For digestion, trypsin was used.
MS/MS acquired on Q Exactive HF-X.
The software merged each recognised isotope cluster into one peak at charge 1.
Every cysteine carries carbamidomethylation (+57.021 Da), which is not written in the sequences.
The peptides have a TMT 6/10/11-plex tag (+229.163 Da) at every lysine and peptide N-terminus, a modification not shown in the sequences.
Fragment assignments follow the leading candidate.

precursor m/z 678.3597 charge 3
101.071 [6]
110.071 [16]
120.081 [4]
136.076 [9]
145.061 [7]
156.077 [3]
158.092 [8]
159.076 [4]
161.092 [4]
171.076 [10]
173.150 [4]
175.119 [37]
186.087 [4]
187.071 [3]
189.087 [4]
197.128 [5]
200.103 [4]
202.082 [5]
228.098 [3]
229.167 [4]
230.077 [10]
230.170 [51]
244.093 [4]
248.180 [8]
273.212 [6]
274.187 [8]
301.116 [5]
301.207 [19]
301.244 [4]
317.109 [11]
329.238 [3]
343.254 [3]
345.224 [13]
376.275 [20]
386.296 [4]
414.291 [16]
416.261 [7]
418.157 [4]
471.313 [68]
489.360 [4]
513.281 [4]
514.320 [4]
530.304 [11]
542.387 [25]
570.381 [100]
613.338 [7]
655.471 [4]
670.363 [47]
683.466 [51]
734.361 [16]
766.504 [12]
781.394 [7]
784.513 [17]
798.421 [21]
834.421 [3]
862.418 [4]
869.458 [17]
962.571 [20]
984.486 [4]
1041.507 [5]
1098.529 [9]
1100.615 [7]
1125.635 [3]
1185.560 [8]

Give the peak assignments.
101.071 = imm(Q), 145.061 = internal SG, 158.092 = y1-NH3, 159.076 = internal DA-CO, 161.092 = internal TS-CO, 171.076 = internal TS-H2O, 175.119 = y1, 186.087 = internal QG, 187.071 = internal DA, 189.087 = internal TS, 200.103 = internal AQ, 202.082 = internal SGG, 230.077 = internal GGD, 230.170 = cleaved tag, 244.093 = internal GDA, 273.212 = a1, 274.187 = y2, 301.116 = internal GGDA, 301.207 = b1, 317.109 = internal SGGD, 345.224 = y3, 386.296 = a2, 414.291 = b2, 416.261 = y4, 471.313 = b3, 513.281 = y5-NH3, 530.304 = y5, 542.387 = a4, 570.381 = b4, 613.338 = y6-CH4SO, 655.471 = a5, 670.363 = y7-CH4SO, 683.466 = b5, 734.361 = y7, 766.504 = b6-H2O, 784.513 = b6, 798.421 = y8-CH4SO, 862.418 = y8, 869.458 = y9-CH4SO, 984.486 = y10-CH4SO, 1041.507 = y11-CH4SO, 1098.529 = y12-CH4SO, 1100.615 = b10, 1185.560 = y13-CH4SO

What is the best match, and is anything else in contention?
AIGVLTSGGDAQGM[Oxidation]NAAVR (prob. 0.99)